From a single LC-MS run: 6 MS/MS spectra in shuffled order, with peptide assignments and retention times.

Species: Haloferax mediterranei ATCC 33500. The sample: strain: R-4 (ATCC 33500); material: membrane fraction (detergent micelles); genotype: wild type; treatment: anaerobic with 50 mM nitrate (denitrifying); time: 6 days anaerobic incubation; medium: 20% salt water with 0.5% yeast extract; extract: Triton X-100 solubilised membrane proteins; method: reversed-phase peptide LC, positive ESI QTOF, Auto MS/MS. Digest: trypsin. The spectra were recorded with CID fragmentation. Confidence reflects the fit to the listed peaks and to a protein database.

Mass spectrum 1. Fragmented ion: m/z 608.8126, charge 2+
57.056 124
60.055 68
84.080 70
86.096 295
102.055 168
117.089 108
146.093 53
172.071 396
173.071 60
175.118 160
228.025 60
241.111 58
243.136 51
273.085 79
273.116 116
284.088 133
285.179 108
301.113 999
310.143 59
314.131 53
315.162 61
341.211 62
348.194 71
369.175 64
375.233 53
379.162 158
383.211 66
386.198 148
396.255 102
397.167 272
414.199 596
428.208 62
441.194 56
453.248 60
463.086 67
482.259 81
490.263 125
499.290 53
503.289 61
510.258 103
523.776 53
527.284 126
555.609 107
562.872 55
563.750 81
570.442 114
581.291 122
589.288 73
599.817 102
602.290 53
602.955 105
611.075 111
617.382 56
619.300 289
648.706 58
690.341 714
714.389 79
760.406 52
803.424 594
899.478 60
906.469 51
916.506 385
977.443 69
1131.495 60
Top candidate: NGELIAEDSIR
Probability correct: 99%
Next best: none
Peak identities:
- immonium L/I, 86.096
- immonium E, 102.055
- b2, 172.071
- y1, 175.118
- a3, 273.116
- b3-NH3, 284.088
- b3, 301.113
- y3, 375.233
- a4, 386.198
- b4-NH3, 397.167
- b4, 414.199
- y4, 490.263
- b5-NH3, 510.258
- b5, 527.284
- b6-NH3, 581.291
- y5, 619.300
- y6, 690.341
- y7, 803.424
- y8-NH3, 899.478
- y8, 916.506
tR = 46.0 min

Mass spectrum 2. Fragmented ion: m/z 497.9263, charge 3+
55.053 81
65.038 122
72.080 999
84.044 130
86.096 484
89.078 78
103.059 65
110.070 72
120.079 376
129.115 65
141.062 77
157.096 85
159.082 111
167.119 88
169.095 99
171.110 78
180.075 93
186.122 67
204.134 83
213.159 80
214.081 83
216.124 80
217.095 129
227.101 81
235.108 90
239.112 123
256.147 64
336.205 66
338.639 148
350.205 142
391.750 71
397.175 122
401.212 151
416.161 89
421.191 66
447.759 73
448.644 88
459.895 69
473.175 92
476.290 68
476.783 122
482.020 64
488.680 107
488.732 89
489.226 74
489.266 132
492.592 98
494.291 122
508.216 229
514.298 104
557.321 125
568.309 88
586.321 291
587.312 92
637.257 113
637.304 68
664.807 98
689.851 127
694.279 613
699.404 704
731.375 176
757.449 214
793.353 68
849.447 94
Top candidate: KGETLGLVGESGC(cam)GK
Probability correct: 90%
Next best: none
Peak identities:
- immonium V, 72.080
- immonium E-H2O, 84.044
- immonium L/I, 86.096
- int(VG), 157.096
- b2-NH3, 169.095
- b2, 186.122
- y2, 204.134
- int(LV), 213.159
- b5-H2O++, 256.147
- y7-H2O++, 338.639
- b7++, 350.205
- y8++, 397.175
- y4, 421.191
- y5, 508.216
- b6-H2O, 568.309
- b6, 586.321
- y6, 637.257
- b14-NH3++, 664.807
- y7, 694.279
- b7, 699.404
- y8, 793.353
tR = 36.5 min

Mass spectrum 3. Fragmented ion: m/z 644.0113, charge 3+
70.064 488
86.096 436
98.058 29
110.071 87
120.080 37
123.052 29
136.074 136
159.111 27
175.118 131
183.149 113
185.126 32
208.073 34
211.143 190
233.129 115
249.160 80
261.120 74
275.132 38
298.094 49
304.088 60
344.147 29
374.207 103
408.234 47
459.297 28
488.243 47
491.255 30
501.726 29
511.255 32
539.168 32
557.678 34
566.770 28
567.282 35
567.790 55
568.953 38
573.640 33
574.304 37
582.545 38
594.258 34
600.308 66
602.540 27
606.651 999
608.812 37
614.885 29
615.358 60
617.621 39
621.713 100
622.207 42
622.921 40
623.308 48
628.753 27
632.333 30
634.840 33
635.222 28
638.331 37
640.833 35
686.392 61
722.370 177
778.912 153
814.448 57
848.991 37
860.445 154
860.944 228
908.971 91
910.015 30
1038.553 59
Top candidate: LPYLYELSHQANNVIR
Probability correct: 99%
Next best: none
Peak identities:
- immonium P, 70.064
- immonium L/I, 86.096
- immonium H, 110.071
- immonium Y, 136.074
- y1, 175.118
- a2, 183.149
- b2, 211.143
- b3, 374.207
- y9-NH3++, 511.255
- y5, 615.358
- b5-H2O, 632.333
- p-NH3+++, 638.331
- y11++, 640.833
- y6, 686.392
- y12++, 722.370
- y13++, 778.912
- y7, 814.448
- y14++, 860.445
- y14++ M+1, 860.944
- y15++, 908.971
- y9, 1038.553
tR = 79.6 min

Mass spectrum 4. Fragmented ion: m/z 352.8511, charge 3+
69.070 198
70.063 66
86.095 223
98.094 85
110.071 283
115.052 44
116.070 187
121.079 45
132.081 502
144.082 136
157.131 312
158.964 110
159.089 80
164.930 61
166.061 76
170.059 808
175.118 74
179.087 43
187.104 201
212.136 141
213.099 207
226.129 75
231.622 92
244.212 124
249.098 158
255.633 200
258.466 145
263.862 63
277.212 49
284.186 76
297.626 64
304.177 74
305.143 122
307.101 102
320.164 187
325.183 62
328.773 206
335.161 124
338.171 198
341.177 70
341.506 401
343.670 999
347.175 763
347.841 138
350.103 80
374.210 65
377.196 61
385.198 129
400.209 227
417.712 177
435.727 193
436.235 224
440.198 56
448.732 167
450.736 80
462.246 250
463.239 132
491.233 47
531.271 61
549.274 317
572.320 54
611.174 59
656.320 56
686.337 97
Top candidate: WAIHSTWR
Probability correct: 99%
Next best: none
Peak identities:
- immonium L/I, 86.095
- immonium H, 110.071
- immonium W, 159.089
- y1, 175.118
- y3++, 231.622
- y5-NH3++, 335.161
- y5++, 343.670
- p-NH3+++, 347.175
- y6++, 400.209
- y7++, 435.727
- y3, 462.246
- y4-H2O, 531.271
- y4, 549.274
- y5, 686.337
tR = 47.9 min

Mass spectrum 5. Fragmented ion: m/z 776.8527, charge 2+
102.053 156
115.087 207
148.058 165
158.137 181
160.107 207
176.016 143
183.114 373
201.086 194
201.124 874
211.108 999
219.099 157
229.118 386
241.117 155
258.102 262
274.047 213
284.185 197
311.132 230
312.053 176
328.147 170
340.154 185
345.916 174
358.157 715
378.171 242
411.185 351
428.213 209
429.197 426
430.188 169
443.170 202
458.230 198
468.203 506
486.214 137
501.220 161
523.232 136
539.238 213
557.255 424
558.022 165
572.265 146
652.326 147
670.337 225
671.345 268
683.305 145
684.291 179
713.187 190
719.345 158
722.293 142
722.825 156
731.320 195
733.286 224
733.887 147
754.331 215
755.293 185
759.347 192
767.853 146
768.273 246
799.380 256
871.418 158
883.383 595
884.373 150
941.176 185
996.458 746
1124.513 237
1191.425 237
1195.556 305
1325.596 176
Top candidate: EVEAGAIEADETYR
Probability correct: 90%
Next best: none
Peak identities:
- int(EA), 201.086
- a2, 201.124
- b2-H2O, 211.108
- b2, 229.118
- b3-H2O, 340.154
- b3, 358.157
- b4-H2O, 411.185
- b4, 429.197
- b5-H2O, 468.203
- b5, 486.214
- b6-H2O, 539.238
- b6, 557.255
- b7-H2O, 652.326
- b7, 670.337
- y5, 683.305
- y6, 754.331
- p-H2O++, 767.853
- b8, 799.380
- y7, 883.383
- y8, 996.458
- y10, 1124.513
- y11, 1195.556
tR = 41.9 min

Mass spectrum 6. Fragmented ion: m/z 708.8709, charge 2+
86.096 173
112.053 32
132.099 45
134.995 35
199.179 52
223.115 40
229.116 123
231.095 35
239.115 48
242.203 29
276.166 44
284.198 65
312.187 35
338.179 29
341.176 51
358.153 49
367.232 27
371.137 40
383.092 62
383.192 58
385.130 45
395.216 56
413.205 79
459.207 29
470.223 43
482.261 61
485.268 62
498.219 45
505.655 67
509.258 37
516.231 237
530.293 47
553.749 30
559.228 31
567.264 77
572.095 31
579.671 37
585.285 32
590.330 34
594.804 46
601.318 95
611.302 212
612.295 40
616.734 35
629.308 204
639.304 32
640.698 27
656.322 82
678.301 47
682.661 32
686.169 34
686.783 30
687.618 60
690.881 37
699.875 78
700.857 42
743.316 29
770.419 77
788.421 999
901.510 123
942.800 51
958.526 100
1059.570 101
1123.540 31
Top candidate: LDETGLPTGTGVTR
Probability correct: 99%
Next best: none
Peak identities:
- immonium L/I, 86.096
- b2, 229.116
- int(ET), 231.095
- y2, 276.166
- b4, 459.207
- b5-H2O, 498.219
- b5, 516.231
- y11++, 530.293
- y6, 590.330
- y12++, 594.804
- a6, 601.318
- b6-H2O, 611.302
- b6, 629.308
- p-H2O++, 699.875
- y8-H2O, 770.419
- y8, 788.421
- y9, 901.510
- y10, 958.526
- y11, 1059.570
tR = 45.6 min